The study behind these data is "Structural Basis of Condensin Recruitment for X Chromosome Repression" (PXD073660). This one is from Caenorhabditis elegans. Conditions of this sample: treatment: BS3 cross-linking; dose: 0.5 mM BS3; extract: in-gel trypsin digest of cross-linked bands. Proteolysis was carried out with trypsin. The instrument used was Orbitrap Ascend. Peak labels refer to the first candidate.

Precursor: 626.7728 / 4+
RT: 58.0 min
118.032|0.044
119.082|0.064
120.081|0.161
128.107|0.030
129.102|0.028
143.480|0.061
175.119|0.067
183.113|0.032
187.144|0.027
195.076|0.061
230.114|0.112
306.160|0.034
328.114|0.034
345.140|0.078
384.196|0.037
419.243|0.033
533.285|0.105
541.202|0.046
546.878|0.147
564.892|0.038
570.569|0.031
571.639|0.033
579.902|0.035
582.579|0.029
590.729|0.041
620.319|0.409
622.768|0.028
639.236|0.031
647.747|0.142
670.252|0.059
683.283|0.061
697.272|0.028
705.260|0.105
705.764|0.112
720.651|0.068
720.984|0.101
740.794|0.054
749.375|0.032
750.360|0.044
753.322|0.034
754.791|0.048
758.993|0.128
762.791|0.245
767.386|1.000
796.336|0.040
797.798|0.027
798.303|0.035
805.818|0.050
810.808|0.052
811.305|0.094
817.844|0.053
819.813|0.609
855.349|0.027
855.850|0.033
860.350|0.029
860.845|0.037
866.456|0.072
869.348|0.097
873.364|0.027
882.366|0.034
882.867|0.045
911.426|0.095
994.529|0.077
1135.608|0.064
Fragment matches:
175.119: y1+ +R
306.160: y2+ +M
419.243: y3+ +L
533.285: y4+ +N
620.319: y5+ +S
767.386: y6+ +F
384.196: y6++
866.456: y7+ +V
817.844: y15++
882.366: y16++ +E
230.114: b2+ +TQ
345.140: b3+ +D
749.375: y6-H2O+
750.360: y6-NH3+
873.364: y16-H2O++
328.114: b3-NH3+
120.081: imm. F
882.867: y16++ iso1
Top hit: TQDPDAIEGTASDANNVFSNLMR + a calcium ion in place of two protons (+37.947 Da) (site open)
Confidence in the match: good, 90%
Close rivals: none
Organism: Caenorhabditis elegans
Measured neutral mass: 2503.062 Da